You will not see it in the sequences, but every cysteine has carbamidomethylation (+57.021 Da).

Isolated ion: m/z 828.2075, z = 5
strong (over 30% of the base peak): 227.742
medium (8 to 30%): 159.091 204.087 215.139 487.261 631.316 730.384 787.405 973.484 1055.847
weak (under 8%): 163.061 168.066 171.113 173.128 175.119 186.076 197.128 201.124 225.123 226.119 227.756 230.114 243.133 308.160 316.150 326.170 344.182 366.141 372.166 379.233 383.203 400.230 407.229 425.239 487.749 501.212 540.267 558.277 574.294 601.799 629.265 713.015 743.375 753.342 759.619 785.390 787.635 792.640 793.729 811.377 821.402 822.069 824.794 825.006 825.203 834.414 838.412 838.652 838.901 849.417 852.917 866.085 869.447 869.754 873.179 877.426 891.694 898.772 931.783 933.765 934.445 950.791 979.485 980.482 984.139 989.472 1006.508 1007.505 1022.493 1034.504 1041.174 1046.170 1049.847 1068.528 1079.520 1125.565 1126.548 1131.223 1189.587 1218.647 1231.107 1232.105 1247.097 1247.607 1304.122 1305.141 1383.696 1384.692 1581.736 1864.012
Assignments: 787.405 (y8), 631.316 (y6), 159.091 (imm W), 215.139 (a2), 973.484 (y9), 730.384 (y7), 487.261 (y4), 326.170 (b3-H2O), 425.239 (b4-H2O), 574.294 (y5), 400.230 (y3), 243.133 (b2), 540.267 (b5-H2O), 316.150 (int. TVD), 175.119 (y1), 383.203 (y3-NH3), 372.166 (int. QWG), 344.182 (b3), 225.123 (b2-H2O), 558.277 (b5), 601.799 (y11^2)
Leading candidate: ELTVDPTAAGDVRPIMHHPPSQIDDLETQWGVGSSPQR, 0.90
Monoisotopic mass: 4136.0022 Da; Precursor mass error: -0.3 ppm; Share of listed intensity explained: 36%; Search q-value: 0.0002; Observed mass: 4136.001 Da

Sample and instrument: Cleaved with trypsin. The fragments were produced by HCD.